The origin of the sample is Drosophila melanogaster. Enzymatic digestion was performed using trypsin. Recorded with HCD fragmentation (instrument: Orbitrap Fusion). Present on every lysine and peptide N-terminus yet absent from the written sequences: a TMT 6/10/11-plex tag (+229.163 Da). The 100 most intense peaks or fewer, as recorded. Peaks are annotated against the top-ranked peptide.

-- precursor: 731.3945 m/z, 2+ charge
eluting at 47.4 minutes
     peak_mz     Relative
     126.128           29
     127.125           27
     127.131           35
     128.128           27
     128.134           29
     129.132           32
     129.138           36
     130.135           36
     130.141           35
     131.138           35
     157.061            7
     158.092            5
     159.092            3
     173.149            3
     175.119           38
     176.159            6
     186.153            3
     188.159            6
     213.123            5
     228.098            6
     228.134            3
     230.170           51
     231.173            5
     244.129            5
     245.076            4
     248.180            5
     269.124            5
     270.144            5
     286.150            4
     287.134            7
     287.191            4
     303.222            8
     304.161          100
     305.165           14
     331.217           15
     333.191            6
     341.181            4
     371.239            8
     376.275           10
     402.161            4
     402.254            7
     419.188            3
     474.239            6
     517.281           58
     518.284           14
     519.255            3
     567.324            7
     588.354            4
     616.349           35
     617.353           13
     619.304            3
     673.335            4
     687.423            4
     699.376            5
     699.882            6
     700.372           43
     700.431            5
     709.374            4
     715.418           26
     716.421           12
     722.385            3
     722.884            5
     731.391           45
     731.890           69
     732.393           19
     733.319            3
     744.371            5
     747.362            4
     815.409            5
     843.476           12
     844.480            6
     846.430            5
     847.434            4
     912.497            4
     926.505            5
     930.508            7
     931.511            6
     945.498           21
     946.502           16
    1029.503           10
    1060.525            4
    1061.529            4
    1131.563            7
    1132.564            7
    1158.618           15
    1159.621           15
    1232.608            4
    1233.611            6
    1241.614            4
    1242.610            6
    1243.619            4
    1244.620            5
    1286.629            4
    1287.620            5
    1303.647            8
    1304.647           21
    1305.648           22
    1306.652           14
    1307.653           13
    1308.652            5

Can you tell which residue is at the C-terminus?
R, arginine.

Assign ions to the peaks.
y1 at 175.119, y2 at 304.161, y3 at 419.188, y5 at 619.304, y6 at 747.362, y7 at 846.430, y8 at 945.498, y9 at 1060.525, y10 at 1131.563, b1 at 331.217, b2 at 402.254, b3 at 517.281, b4 at 616.349, b5 at 715.418, b6 at 843.476, b7 at 930.508, b9 at 1158.618, y1-NH3 at 158.092, y2-H2O at 286.150, y2-NH3 at 287.134, y3-NH3 at 402.161, b7-H2O at 912.497, a1 at 303.222, a4 at 588.354, a5 at 687.423, parent-H2O++ at 722.385, parent++ at 731.391, int(VQ) at 228.134, int(DE) at 245.076, tag ion at 230.170, tag reporter at 126.128, tag reporter at 127.125, tag reporter at 127.131, tag reporter at 128.128, tag reporter at 128.134, tag reporter at 129.132, tag reporter at 129.138, tag reporter at 130.135, tag reporter at 130.141, tag reporter at 131.138, tag ion isotope at 231.173, y2 isotope at 305.165, b3 isotope at 518.284, b4 isotope at 617.353, b5 isotope at 716.421, parent-H2O++ isotope at 722.884, parent++ isotope at 731.890, parent++ 2nd isotope at 732.393, b6 isotope at 844.480, y7 isotope at 847.434, b7 isotope at 931.511, y8 isotope at 946.502, y9 isotope at 1061.529, y10 isotope at 1132.564, b9 isotope at 1159.621

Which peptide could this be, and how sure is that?
1. TADVVQSLDER, probability 90%